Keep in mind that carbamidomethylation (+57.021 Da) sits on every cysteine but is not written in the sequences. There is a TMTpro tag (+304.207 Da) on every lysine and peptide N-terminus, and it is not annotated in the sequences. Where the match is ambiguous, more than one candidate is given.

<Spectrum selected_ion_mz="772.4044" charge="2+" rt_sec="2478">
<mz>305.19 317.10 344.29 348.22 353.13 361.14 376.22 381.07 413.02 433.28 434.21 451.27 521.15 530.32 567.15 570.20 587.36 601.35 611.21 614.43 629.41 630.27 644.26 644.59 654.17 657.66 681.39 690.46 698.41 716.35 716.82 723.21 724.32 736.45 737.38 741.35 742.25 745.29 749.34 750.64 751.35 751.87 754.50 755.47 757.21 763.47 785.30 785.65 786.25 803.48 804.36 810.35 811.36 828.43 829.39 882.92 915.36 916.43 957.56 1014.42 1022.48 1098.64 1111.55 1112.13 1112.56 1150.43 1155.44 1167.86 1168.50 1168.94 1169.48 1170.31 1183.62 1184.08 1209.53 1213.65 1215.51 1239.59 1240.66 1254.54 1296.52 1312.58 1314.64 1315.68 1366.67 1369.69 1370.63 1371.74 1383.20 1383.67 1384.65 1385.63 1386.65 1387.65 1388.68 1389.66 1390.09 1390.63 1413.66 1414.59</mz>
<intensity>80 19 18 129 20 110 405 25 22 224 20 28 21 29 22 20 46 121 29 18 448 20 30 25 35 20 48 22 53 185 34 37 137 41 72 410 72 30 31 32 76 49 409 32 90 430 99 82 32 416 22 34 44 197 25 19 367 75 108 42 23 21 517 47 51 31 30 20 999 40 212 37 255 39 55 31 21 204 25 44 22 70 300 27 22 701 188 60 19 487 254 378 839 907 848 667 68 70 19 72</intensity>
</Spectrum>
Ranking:
#1 AGPVSSPGPEADR, 99%
Modified residues: only the fixed ones; Formula: C59[13C]7H107N17[15N]2O23; Intensity explained: 48%; Bonds covered: 10 of 12; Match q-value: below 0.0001; Precursor neutral mass: 1542.794 Da; Order not fixed by the main ion series: P9-E10, A11-D12
Matched peaks: a1 = 348.22, y3 = 361.14, b1 = 376.22, b2 = 433.28, b2 isotope = 434.21, b3 = 530.32, y5-NH3 = 570.20, y5 = 587.36, a4 = 601.35, b4 = 629.41, b4 isotope = 630.27, y6 = 644.26, b5-H2O = 698.41, b5 = 716.35, y7-NH3 = 724.32, y7 = 741.35, y7 isotope = 742.25, precursor-H2O++ = 763.47, b6-H2O = 785.30, b6 = 803.48, b6 isotope = 804.36, y8-H2O = 810.35, y8-NH3 = 811.36, y8 = 828.43, y8 isotope = 829.39, y9 = 915.36, y9 isotope = 916.43, b8 = 957.56, y10 = 1014.42, y11 = 1111.55, y12 = 1168.50, b10 = 1183.62, b12 = 1369.69, b12 isotope = 1370.63

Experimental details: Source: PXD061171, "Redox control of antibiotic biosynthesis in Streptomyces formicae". The sample analysed here came from Streptomyces formicae. Recorded for this sample: material: whole-cell biomass; medium: SFM agar; time: 5 days growth. Proteolysis: trypsin. Setup: Orbitrap Eclipse, CID. Fragment m/z values are accurate only to about 0.5.